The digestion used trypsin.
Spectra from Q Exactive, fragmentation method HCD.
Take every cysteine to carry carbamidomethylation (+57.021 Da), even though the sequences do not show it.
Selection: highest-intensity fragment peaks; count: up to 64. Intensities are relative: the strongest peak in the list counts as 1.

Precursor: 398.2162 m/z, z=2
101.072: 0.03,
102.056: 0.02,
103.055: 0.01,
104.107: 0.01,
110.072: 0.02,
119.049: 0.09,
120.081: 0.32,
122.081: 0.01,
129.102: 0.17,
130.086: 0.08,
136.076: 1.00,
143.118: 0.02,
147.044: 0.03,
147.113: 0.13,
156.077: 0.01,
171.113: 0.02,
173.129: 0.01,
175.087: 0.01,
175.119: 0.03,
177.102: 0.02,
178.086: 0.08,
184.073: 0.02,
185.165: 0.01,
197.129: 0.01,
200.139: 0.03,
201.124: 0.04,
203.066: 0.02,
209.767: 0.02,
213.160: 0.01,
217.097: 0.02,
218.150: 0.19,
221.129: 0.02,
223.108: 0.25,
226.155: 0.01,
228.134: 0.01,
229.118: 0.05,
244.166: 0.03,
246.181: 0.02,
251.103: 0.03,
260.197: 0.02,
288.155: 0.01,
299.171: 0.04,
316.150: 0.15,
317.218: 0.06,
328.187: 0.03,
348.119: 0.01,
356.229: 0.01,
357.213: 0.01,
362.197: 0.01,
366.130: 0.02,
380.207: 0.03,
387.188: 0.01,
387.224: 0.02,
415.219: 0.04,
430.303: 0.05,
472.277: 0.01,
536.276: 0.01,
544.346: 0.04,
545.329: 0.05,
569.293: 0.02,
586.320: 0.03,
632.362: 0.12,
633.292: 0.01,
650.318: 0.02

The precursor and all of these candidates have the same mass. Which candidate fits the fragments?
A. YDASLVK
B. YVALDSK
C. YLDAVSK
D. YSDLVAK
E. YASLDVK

D, i.e. YSDLVAK. Matched b and y ions per candidate: 3 for A, 2 for B, 2 for C, 8 for D and 3 for E.

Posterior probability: 99%
Peak labels: 129.102 is y1-H2O; 130.086 is y1-NH3; 136.076 is imm. Y; 143.118 is internal VA-CO; 147.113 is y1; 171.113 is internal VA; 185.165 is internal LV-CO; 200.139 is y2-H2O; 201.124 is y2-NH3; 203.066 is internal SD; 213.160 is internal LV; 218.150 is y2; 223.108 is a2; 229.118 is internal DL; 251.103 is b2; 316.150 is internal SDL; 317.218 is y3; 328.187 is internal DLV; 348.119 is b3-H2O; 366.130 is b3; 415.219 is internal SDLV; 430.303 is y4; 545.329 is y5; 632.362 is y6